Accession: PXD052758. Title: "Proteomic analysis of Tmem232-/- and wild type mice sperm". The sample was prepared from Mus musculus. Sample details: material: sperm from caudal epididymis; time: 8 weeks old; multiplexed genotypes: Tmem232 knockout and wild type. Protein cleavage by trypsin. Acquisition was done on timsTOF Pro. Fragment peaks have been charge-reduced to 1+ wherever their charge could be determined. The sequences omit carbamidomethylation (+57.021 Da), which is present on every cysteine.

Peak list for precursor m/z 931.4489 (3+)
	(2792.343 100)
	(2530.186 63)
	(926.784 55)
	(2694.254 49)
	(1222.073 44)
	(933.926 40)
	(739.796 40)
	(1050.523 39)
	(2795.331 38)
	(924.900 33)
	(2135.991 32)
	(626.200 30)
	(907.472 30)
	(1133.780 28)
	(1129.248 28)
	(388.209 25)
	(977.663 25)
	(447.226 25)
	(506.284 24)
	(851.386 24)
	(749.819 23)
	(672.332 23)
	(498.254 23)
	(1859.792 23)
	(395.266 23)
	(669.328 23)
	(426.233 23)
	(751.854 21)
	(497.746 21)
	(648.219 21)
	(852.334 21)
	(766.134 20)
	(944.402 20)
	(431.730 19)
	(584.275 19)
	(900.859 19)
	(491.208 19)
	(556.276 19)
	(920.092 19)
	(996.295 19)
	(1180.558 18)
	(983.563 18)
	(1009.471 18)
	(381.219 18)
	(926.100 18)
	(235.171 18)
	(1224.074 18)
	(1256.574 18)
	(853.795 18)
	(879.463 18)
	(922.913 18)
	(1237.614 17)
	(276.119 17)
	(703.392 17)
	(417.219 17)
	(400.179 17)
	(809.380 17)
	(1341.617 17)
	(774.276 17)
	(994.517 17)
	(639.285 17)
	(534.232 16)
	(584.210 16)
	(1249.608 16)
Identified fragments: -
Likeliest peptide: no confident match
Neutral mass: 2791.325 Da